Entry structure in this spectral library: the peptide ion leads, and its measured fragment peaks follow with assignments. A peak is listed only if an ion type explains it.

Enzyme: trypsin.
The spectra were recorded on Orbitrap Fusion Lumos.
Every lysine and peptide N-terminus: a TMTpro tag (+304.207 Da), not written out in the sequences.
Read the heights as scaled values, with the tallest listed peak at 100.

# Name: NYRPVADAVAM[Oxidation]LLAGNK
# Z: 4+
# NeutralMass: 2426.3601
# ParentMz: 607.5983
305.214 | 11% whole tag
451.320 | 37% y1
560.806 | 24% b7++
565.365 | 21% y2
596.325 | 40% b8++
622.383 | 38% y3
645.858 | 56% b9++
681.377 | 100% b10++
693.421 | 42% y4
754.894 | 75% b11++
811.438 | 13% b12++
Estimated confidence: 0.99

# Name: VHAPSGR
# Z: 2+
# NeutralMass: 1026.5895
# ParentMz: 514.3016
110.071 | 30% immonium H
175.119 | 27% y1
305.215 | 21% whole tag
376.288 | 53% a1
399.199 | 54% y4-NH3
404.282 | 85% b1
416.225 | 65% y4
470.238 | 18% y5-NH3
487.264 | 65% y5
505.300 | 24% p-H2O++
505.791 | 39% p-NH3++
541.342 | 91% b2
607.296 | 24% y6-NH3
612.377 | 79% b3
624.321 | 100% y6
Estimated confidence: 0.95

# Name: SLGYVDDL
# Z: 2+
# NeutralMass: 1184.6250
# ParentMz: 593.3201
136.075 | 32% immonium Y
203.066 | 5% int DD-CO
215.102 | 6% int VD
231.061 | 16% int DD
247.128 | 13% y2
305.213 | 11% whole tag
330.128 | 10% int VDD
392.246 | 15% b1
505.329 | 16% b2
562.352 | 100% b3
697.419 | 38% a4
725.414 | 94% b4
824.478 | 8% b5
939.513 | 11% b6
1054.536 | 9% b7
Estimated confidence: 0.99